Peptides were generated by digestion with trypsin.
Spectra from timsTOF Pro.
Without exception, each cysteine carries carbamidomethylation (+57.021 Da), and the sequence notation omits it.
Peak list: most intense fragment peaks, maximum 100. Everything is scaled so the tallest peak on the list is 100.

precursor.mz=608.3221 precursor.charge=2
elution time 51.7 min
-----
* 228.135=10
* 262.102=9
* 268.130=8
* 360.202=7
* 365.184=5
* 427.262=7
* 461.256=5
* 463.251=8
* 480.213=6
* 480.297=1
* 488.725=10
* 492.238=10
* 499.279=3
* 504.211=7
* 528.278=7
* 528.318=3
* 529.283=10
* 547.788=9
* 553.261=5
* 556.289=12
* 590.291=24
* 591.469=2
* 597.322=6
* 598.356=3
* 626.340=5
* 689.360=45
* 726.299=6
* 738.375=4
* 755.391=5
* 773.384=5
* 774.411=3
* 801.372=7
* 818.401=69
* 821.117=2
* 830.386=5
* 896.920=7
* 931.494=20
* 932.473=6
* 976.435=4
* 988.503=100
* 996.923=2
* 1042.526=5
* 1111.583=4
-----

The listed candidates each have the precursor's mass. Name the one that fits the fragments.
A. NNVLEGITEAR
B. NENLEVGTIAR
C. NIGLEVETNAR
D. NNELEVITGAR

Select C (NIGLEVETNAR). b and y ions that find a matching peak: 0 for A, 0 for B, 9 for C and 0 for D.

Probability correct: 0.99
Peaks accounted for: 988.503: y9, 818.401: y7, 689.360: y6, 590.291: y5, 931.494: y8, 228.135: b2, 268.130: b3-NH3, 801.372: y7-NH3, 360.202: y3, 755.391: b7, 626.340: b6, 738.375: b7-NH3, 598.356: a6